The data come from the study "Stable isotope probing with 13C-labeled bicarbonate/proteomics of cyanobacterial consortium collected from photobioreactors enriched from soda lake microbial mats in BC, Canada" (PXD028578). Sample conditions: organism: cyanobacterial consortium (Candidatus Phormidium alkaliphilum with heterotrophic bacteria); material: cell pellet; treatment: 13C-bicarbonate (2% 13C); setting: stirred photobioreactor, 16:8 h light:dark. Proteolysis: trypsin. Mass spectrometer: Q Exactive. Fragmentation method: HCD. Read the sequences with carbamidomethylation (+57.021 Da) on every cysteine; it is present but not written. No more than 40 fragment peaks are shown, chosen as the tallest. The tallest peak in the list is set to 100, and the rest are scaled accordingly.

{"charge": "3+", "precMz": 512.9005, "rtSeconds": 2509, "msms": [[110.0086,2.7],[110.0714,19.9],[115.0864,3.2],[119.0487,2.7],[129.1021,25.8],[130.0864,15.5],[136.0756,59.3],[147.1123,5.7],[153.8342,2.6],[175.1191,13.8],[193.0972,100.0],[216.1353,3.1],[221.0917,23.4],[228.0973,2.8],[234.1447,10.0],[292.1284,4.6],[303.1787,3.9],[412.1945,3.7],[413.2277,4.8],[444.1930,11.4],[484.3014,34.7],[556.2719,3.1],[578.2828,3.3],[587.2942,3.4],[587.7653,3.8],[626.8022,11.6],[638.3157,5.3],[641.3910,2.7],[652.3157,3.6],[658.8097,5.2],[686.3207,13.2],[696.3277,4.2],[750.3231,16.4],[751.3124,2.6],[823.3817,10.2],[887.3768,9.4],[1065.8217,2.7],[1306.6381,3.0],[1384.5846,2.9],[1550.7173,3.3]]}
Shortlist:
1. GYAASSLHGDM[+15.9949]QQR [almost certain, 99%]
Modified residues: oxidation on M11; Formula: C62H97N21O23S; Mass error: +0.6 ppm; Explained intensity: 69%; Bond coverage: 8 of 13; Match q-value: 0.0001; Observed mass: 1535.680 Da; Order not shown by the fragments: G1-Y2, S5-L7, G9-D10, M11-Q12
Ions assigned: 193.0972 is a2 | 136.0756 is immonium Y | 221.0917 is b2 | 110.0714 is immonium H | 750.3231 is y6 | 175.1191 is y1 | 686.3207 is y6-CH4SO | 626.8022 is y12-CH4SO^2 | 444.1930 is y7^2 | 823.3817 is y7-CH4SO | 887.3768 is y7 | 658.8097 is y12^2 | 413.2277 is y3-H2O | 292.1284 is b3 | 303.1787 is y2 | 587.7653 is y10^2 | 412.1945 is y7-CH4SO^2 | 578.2828 is y4